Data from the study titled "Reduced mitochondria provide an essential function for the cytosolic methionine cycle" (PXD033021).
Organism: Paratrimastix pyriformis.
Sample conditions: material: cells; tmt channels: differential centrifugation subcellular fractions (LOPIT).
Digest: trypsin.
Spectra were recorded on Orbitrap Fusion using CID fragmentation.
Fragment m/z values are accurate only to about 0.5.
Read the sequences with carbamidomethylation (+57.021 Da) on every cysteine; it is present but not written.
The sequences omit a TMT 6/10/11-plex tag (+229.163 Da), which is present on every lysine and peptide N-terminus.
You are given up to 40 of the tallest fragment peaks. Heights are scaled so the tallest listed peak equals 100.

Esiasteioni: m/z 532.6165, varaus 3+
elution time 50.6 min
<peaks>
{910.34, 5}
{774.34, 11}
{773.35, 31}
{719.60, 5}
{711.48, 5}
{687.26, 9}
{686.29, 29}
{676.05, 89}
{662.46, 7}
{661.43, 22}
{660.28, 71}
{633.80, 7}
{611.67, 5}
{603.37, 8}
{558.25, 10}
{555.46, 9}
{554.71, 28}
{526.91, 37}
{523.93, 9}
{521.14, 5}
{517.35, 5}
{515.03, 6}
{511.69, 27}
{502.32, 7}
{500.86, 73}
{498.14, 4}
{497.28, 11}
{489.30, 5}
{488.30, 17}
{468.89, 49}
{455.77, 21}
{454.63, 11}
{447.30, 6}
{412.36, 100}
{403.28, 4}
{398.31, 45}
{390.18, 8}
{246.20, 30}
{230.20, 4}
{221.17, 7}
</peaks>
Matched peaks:
ion	m/z
y2 +AR	246.20
y4 +LE	488.30
y5 +D	603.37
y6 +G	660.28
y7 +L	773.35
y8 +H	910.34
y8 2+	455.77
b3 +EAQ	558.25
b4 +Q	686.29
b5 2+ +H	412.36
b6 2+ +L	468.89
b7 2+ +G	497.28
b8 2+ +D	554.71
b10 2+ +LE	676.05
b11 2+ +A	711.48
p-H2O 3+	526.91
y4 iso1	489.30
y6 iso1	661.43
b4 iso1	687.26
y7 iso1	774.34
Peptide call: EAQQHLGDLEAR (confident)
Chemical formula: C64[13C]4H111N20[15N]O23
Theoretical neutral mass: 1594.8266 Da
Mass error: +0.7 ppm
Intensity explained: 70%
Bond coverage: 8 of 11
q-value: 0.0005
Source protein: Uncharacterized protein (PAPYR_341, A0ABQ8UZ97)
Protein positions: 201-212
Organism: Paratrimastix pyriformis
Order not fixed by the main ion series: E1-Q3, L9-E10